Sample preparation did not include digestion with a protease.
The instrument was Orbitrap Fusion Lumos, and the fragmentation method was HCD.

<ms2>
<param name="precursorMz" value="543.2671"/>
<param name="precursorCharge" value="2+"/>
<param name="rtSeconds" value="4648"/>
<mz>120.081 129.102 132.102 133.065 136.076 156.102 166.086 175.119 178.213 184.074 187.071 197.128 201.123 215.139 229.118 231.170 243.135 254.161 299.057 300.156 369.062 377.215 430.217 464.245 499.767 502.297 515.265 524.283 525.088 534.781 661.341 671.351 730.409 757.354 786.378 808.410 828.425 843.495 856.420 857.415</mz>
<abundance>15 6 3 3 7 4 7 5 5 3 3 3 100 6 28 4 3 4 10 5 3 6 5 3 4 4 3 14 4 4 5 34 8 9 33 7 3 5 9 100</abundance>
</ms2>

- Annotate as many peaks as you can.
  y1	175.12
y3	377.22
y4	524.28
y5	671.35
y6	786.38
y7	857.42
b2	229.12
b3	300.16
a2	201.12
int AD	187.07
imm(F)	120.08

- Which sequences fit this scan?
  {"DIADFFTTR": 0.99}

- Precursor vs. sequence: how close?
  Error +0.7 ppm vs. calculated m/z 543.2667.

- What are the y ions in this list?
  y1, y3, y4, y5, y6 and y7.